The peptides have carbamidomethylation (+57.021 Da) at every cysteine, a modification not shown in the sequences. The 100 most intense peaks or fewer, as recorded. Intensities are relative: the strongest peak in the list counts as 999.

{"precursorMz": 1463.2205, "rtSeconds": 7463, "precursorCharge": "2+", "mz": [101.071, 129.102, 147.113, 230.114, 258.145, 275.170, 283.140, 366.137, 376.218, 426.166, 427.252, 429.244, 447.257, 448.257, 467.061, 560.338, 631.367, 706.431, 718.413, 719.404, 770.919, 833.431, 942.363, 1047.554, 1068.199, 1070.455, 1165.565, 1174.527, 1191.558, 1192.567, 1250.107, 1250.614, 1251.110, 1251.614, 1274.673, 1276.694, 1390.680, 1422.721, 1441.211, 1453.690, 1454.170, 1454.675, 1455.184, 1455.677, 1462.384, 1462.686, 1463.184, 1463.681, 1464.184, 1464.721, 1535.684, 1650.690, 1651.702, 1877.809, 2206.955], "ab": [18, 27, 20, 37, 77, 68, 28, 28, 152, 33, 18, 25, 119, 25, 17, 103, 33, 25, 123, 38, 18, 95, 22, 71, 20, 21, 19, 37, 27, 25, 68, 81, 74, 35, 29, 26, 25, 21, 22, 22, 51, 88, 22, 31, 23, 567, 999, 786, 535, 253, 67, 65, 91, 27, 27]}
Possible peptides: {"YFDLGLPNRDQTDDQVTIDSALATQK picked at isotope +1": "more likely than not", "YFDLGLPNRDQ[+0.9840]TDDQVTIDSALATQK": "less likely"}
Protein: Isocitrate dehydrogenase [NADP], mitochondrial (IDH2, P48735); Species: Homo sapiens; Observed mass: 2924.426 Da (M+1 peak)
Annotated peaks under the best match:
| m/z | ion |
|---|---|
| 101.071 | imm Q |
| 129.102 | y1-H2O+ |
| 147.113 | y1+ |
| 230.114 | int QT |
| 258.145 | y2-NH3+ |
| 275.170 | y2+ |
| 283.140 | a2+ |
| 376.218 | y3+ |
| 426.166 | b3+ |
| 429.244 | y4-H2O+ |
| 447.257 | y4+ |
| 448.257 | y4+ isotope |
| 560.338 | y5+ |
| 631.367 | y6+ |
| 718.413 | y7+ |
| 833.431 | y8+ |
| 1047.554 | y10+ |
| 1174.527 | b21-NH3++ |
| 1191.558 | b10+ |
| 1192.567 | b10+ isotope |
| 1250.107 | y23++ |
| 1250.614 | y23++ isotope |
| 1251.110 | y23++ 2nd isotope |
| 1251.614 | y23++ 3rd isotope |
| 1274.673 | y12+ |
| 1453.690 | precursor-H2O++ |
| 1454.170 | precursor-NH3++ |
| 1454.675 | precursor-NH3++ isotope |
| 1455.184 | precursor-NH3++ 2nd isotope |
| 1455.677 | precursor-NH3++ 3rd isotope |
| 1535.684 | b13+ |

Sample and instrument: The sample comes from Homo sapiens. The enzyme used for digestion was trypsin. Fragmentation by HCD.